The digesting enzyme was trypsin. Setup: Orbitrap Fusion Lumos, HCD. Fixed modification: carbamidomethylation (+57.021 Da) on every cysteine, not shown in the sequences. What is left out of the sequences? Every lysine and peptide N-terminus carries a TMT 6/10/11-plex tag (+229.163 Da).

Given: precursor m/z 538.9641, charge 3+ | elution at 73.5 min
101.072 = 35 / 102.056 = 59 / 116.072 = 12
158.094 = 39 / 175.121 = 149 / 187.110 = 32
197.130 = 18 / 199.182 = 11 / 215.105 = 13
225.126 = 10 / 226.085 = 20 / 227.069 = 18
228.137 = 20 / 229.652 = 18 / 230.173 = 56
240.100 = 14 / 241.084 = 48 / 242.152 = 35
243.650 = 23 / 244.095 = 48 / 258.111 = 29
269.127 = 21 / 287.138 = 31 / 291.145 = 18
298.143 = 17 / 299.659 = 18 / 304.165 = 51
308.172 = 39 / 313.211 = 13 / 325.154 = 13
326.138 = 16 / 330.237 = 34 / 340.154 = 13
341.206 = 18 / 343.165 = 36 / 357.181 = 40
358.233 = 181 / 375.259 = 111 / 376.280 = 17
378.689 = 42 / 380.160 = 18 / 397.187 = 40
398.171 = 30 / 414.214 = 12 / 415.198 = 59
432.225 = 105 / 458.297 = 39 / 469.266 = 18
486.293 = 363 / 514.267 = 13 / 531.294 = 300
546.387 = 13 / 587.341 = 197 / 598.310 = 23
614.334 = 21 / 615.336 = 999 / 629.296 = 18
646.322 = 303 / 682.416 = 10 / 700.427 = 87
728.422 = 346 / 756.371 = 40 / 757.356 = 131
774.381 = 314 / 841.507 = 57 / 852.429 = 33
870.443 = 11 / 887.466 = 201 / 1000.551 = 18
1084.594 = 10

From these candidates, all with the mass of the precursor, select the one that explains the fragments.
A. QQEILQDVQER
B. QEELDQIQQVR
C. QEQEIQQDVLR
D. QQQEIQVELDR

The answer is QQEILQDVQER, option A.

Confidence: high
Interpreted peaks: y(1) = 175.121 | y(2) = 304.165 | y(3) = 432.225 | y(4) = 531.294 | y(5) = 646.322 | y(6) = 774.381 | y(7) = 887.466 | y(8) = 1000.551 | b(1) = 358.233 | b(2) = 486.293 | b(3) = 615.336 | b(4) = 728.422 | b(5) = 841.507 | b(7) = 1084.594 | y(1)-NH3 = 158.094 | y(2)-NH3 = 287.138 | y(3)-H2O = 414.214 | y(3)-NH3 = 415.198 | y(4)-NH3 = 514.267 | y(5)-NH3 = 629.296 | y(6)-H2O = 756.371 | y(6)-NH3 = 757.356 | y(6)-H2O++ = 378.689 | y(7)-NH3 = 870.443 | b(2)-NH3 = 469.266 | b(3)-NH3 = 598.310 | a(1) = 330.237 | a(2) = 458.297 | a(3) = 587.341 | a(4) = 700.427 | DV-CO internal = 187.110 | DV internal = 215.105 | VQ internal = 228.137 | QE-H2O internal = 240.100 | LQ internal = 242.152 | QD internal = 244.095 | QE internal = 258.111 | QDV internal = 343.165 | LQD internal = 357.181 | immonium Q = 101.072 | immonium E = 102.056 | whole tag = 230.173